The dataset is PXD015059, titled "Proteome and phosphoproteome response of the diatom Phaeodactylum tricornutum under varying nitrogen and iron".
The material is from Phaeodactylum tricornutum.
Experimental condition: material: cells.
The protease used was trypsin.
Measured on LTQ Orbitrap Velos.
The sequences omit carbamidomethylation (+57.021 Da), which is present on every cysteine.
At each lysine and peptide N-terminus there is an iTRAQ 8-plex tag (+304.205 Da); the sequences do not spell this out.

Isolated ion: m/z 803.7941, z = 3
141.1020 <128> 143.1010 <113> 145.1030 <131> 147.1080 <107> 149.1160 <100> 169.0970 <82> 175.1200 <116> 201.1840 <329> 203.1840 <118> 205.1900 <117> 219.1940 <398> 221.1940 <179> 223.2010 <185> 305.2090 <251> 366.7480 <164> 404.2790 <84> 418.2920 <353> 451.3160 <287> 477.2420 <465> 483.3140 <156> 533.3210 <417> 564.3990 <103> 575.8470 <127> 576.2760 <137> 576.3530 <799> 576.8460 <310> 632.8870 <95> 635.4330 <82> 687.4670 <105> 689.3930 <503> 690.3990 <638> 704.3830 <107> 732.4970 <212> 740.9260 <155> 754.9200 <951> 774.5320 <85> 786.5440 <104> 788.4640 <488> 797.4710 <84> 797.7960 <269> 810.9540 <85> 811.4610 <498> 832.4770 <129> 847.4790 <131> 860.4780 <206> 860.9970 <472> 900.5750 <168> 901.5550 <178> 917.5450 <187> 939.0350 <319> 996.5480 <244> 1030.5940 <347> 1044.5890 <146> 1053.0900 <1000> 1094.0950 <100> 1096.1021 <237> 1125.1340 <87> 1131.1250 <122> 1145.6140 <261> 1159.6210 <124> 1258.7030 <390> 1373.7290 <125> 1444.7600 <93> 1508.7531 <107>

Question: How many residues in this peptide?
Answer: 17 residues long.

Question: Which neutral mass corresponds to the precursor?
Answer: Evaluating 3 × (m/z − 1.00728) gives 2408.360 Da.

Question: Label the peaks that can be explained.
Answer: y1 175.12, y5 477.24, y7 689.39, y8 788.46, y9 901.56, y10 1030.59, y11 1145.61, y12 1258.70, y13 1373.73, y14 1444.76, y15 2+ 939.04, y16 2+ 996.55, b1 418.29, b2 533.32, b3 2+ 483.31, b5 2+ 576.35, b6 2+ 632.89, b7 2+ 690.40, b8 2+ 754.92, b9 2+ 811.46, b10 2+ 861.00, b11 2+ 917.55, p-H2O 3+ 797.80

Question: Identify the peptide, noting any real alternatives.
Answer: LDKADIN(deam)EIVLVGGSTR (prob. 0.99)

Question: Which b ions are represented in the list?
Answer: b1, b2, b3, b5, b6, b7, b8, b9, b10 and b11.